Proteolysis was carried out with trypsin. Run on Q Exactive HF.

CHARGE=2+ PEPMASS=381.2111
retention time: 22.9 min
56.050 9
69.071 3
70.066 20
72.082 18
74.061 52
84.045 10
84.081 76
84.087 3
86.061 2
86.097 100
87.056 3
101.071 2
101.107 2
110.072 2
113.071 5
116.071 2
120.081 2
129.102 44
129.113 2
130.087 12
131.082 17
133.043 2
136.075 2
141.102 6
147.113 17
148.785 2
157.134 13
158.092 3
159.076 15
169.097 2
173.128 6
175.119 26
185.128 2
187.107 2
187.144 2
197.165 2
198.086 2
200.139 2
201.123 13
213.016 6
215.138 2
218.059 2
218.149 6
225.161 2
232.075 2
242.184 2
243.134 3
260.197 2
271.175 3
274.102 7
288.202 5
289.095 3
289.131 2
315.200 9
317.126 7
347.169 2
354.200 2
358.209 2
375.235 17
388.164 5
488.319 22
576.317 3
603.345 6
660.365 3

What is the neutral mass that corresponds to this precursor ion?
Neutral mass: 760.408 Da; formula: (m/z − 1.00728) × 2.

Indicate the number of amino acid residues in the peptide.
The peptide is 7 residues long.

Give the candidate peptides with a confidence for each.
TGDISIR
Posterior probability: 99%

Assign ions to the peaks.
ion	m/z
a1+	74.06
imm(L/I)	86.10
imm(R)	129.11
a2+	131.08
y1-NH3+	158.09
b2+	159.08
internal-IS-CO	173.13
y1+	175.12
internal-IS	201.12
y2-NH3+	271.18
b3+	274.10
y2+	288.20
y3-NH3+	358.21
y3+	375.24
y4+	488.32
y5+	603.35
y6+	660.37

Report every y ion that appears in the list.
y1, y2, y3, y4, y5 and y6.

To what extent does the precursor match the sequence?
Compared with the calculated m/z (381.2112), the error amounts to -0.4 ppm.

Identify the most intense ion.
m/z 86.097 corresponds to imm(L/I), i.e. the immonium ion of leucine or isoleucine.